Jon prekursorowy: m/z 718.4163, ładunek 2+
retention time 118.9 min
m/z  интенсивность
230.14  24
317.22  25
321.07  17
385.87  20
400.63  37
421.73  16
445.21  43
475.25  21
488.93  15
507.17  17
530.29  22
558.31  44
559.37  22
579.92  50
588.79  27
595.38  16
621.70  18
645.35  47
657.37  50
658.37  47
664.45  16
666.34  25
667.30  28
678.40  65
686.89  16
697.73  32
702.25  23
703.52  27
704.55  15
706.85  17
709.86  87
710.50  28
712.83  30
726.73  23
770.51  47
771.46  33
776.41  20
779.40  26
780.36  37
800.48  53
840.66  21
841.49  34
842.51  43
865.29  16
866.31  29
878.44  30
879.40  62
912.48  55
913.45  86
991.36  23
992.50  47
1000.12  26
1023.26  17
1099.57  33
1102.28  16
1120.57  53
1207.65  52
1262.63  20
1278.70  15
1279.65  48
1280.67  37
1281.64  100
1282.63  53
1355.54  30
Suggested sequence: (tmt)-SQIVIAAWYR
Estimated probability: 99%
Molecular formula: C65[13C]4H107N16[15N]O16; Precursor mass error: -0.4 ppm; Matched intensity: 22%; Cleavages seen: 7 of 9; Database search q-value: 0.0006; Order taken from the database: W8-R10
Interpreted peaks:
m/z 317.22: b(1)
m/z 321.07: y(2)-17
m/z 445.21: b(2)
m/z 507.17: y(3)-17
m/z 530.29: a(3)
m/z 558.31: b(3)
m/z 559.37: b(3) M+1
m/z 595.38: y(4)
m/z 657.37: b(4)
m/z 666.34: y(5)
m/z 770.51: b(5)
m/z 779.40: y(6)
m/z 841.49: b(6)
m/z 878.44: y(7)
m/z 912.48: b(7)

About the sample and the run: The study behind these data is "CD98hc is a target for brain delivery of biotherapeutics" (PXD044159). The biological material was derived from Homo sapiens. The peptides result from digestion with trypsin. Measured on Orbitrap Fusion (CID). Fragment masses are of low resolution, good to about 0.5 m/z.